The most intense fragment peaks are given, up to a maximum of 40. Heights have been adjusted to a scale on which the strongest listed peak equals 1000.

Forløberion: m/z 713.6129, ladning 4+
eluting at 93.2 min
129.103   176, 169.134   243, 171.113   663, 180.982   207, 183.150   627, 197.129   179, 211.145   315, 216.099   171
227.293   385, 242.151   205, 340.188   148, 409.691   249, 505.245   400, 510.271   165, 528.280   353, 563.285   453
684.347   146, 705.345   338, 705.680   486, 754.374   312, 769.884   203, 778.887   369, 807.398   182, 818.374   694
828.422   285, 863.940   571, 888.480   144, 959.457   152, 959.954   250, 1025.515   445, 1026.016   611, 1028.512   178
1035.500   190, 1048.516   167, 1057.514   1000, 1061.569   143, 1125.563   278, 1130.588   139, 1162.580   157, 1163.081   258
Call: IGAATNPIPVADISPTVAPPIPSEPM[+15.9949]NK, carrying a potassium ion in place of a proton (+37.956 Da) at an undetermined site, 0.40
Measured neutral mass: 2850.422 Da
Interpreted peaks: 1057.514 [y20^2], 818.374 [y7], 171.113 [b2], 183.150 [int(PI-CO)], 1026.016 [y20-CH4SO^2 M+1], 563.285 [y10^2], 1025.515 [y20-CH4SO^2], 505.245 [y4], 528.280 [b6], 211.145 [int(PI)], 754.374 [y7-CH4SO], 1125.563 [y10], 1163.081 [y22^2 M+1], 959.954 [y18^2 M+1], 409.691 [y7^2], 169.134 [int(PV-CO)], 242.151 [b3], 197.129 [int(PV)], 1028.512 [y9], 129.103 [y1-H2O], 216.099 [int(TN)], 1048.516 [y20-H2O^2], 510.271 [b6-H2O], 1162.580 [y22^2], 959.457 [y18^2], 1061.569 [y10-CH4SO], 1130.588 [y22-CH4SO^2]

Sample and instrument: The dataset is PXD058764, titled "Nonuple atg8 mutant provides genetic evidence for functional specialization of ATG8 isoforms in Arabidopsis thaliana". Sample species: Arabidopsis thaliana. Conditions of this sample: strain: Col-0; material: seedlings, 7-day-old; extract: streptavidin pull-down of biotinylated proteins, on-bead trypsin digest. Enzymatic digestion was performed using trypsin. Spectra were acquired by HCD fragmentation; the instrument was Orbitrap Exploris 480.